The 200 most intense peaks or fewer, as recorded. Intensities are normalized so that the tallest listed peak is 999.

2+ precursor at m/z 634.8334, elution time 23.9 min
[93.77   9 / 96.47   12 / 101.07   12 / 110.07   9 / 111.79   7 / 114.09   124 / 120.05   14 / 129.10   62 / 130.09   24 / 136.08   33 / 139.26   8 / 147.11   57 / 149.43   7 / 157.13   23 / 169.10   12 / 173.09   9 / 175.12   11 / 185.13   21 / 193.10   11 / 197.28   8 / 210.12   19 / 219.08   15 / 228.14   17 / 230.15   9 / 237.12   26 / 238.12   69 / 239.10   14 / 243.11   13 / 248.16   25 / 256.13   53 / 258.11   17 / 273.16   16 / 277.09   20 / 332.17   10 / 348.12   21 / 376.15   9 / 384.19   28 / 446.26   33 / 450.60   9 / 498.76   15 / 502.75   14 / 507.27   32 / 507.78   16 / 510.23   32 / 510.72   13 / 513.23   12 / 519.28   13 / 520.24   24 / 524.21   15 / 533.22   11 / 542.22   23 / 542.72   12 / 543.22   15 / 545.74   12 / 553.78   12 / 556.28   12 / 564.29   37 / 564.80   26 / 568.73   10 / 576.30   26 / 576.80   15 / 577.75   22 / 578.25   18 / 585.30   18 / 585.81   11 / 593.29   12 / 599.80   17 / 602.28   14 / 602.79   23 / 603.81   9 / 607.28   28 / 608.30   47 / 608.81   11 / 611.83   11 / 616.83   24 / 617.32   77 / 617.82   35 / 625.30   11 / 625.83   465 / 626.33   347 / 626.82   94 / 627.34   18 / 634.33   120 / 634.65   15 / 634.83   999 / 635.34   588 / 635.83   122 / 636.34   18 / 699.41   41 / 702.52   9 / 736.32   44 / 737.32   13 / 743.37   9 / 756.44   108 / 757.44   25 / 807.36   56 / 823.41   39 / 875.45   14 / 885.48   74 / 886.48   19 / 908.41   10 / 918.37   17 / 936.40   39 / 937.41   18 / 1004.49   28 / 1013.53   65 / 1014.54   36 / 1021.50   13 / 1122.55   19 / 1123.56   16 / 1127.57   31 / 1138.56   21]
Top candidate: (ac)-VNQEGPRPTTK [fairly confident, 85%]
Modifications: acetylation on the N-terminus | Calculated mass: 1267.6521 Da | Bonds covered: 8 of 10 | Taxon: Pristionchus pacificus | Residues whose order the peaks leave open: P6-R7, P8-T9
Annotated peaks: immonium Q (101.07); a1 (114.09); y1-18 (129.10); y1-17 (130.09); y1 (147.11); a2 (228.14); y2-18 (230.15); b2-18 (238.12); b2-17 (239.10); internal NQ (243.11); y2 (248.16); b2 (256.13); internal QE (258.11); b3 (384.19); y4 (446.26); y9-17^2 (498.76); b9-17^2 (502.75); y9^2 (507.27); y9^2 13C (507.78); b4 (513.23); y10^2 (564.29); y10^2 13C (564.80); parent-18^2 (625.83); parent-18^2 13C (626.33); parent-18^2 13C2 (626.82); parent^2 (634.83); parent^2 13C (635.34); parent^2 13C2 (635.83); parent^2 13C3 (636.34); y6 (699.41); y7 (756.44); y7 13C (757.44); b7 (823.41); y8 (885.48); b9-17 (1004.49); y9 (1013.53); b9 (1021.50); b10 (1122.55); b10 13C (1123.56); y10 (1127.57)

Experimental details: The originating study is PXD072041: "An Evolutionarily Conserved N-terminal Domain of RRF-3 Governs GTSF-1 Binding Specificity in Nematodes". Species in the dataset: Caenorhabditis briggsae and Pristionchus pacificus. For digestion, trypsin was used. Fragmentation was carried out by HCD, with Q Exactive Plus as the instrument.